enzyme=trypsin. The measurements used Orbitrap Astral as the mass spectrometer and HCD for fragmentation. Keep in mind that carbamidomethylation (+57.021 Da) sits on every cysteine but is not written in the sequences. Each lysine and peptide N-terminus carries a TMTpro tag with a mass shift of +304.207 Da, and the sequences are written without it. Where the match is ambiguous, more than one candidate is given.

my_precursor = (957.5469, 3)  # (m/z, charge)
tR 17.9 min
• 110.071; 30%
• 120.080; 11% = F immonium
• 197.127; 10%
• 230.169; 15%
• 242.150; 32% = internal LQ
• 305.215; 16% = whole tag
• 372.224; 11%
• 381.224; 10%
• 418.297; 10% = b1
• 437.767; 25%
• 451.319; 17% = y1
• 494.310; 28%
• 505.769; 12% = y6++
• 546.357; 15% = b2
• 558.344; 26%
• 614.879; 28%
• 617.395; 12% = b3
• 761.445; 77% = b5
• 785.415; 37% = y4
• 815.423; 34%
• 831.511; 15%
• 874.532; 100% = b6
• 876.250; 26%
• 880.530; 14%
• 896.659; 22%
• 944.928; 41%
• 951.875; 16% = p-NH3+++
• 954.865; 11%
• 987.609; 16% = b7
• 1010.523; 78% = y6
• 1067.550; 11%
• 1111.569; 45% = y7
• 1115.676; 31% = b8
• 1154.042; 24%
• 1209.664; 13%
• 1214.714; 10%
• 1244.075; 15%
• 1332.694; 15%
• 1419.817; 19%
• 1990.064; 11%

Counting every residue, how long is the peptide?
21 residues long.

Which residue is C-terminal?
Lysine, symbol K.

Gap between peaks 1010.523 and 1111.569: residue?
The observed gap, 101.046, agrees with the residue mass of threonine (T), 101.048.

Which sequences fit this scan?
IQASGILQLFASLLTPQSSCK
Confidence in the match: confident
Runners-up: none in contention

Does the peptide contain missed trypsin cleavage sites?
None were missed.